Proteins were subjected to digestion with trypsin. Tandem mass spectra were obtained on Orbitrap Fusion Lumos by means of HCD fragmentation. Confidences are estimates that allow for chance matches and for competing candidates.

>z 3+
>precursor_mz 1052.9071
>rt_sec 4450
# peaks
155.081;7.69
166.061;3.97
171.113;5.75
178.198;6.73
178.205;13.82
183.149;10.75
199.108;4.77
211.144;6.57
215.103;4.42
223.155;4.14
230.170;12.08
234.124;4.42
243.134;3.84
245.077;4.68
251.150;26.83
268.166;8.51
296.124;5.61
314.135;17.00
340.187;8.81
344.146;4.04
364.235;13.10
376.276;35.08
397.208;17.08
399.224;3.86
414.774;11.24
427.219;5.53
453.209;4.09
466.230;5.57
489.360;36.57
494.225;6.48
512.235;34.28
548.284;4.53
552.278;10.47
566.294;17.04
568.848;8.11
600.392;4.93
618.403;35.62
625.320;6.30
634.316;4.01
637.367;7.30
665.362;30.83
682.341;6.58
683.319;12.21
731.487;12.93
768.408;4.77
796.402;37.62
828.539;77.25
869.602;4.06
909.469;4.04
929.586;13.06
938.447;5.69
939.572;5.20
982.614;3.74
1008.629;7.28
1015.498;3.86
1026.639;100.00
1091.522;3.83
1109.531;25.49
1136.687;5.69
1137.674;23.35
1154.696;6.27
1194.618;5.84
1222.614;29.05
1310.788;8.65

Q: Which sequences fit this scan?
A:
- IHISDVMPTDLPGLEDLGVQPTPLELK[+229.1629], probability 99%

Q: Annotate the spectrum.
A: [(376.276, "y1"), (489.360, "y2"), (618.403, "y3"), (731.487, "y4"), (828.539, "y5"), (414.774, "y5 2+"), (929.586, "y6"), (1026.639, "y7"), (1154.696, "y8"), (1310.788, "y10"), (251.150, "b2"), (364.235, "b3"), (566.294, "b5"), (665.362, "b6"), (796.402, "b7"), (1109.531, "b10"), (1222.614, "b11"), (600.392, "y3-H2O"), (1008.629, "y7-H2O"), (1136.687, "y8-H2O"), (1137.674, "y8-NH3"), (568.848, "y8-H2O 2+"), (548.284, "b5-H2O"), (1091.522, "b10-H2O"), (223.155, "a2"), (637.367, "a6"), (768.408, "a7"), (1194.618, "a11"), (155.081, "int PG"), (171.113, "int GL"), (183.149, "int LP-CO"), (199.108, "int PT"), (211.144, "int LP"), (215.103, "int DV"), (243.134, "int LE"), (245.077, "int ED"), (268.166, "int LPG"), (296.124, "int PTD-H2O"), (314.135, "int PTD"), (340.187, "int PLE"), (397.208, "int PGLE"), (427.219, "int PTDL"), (453.209, "int HISD"), (512.235, "int PGLED"), (625.320, "int PGLEDL"), (230.170, "cleaved tag")]

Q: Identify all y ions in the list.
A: y1, y2, y3, y4, y5, y6, y7, y8 and y10.

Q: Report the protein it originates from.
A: NADH dehydrogenase [ubiquinone] 1 alpha subcomplex subunit 9, mitochondrial (Ndufa9, Q9DC69), residues 322 to 348.

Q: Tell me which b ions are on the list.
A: b2, b3, b5, b6, b7, b10 and b11.

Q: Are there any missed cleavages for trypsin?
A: No, none.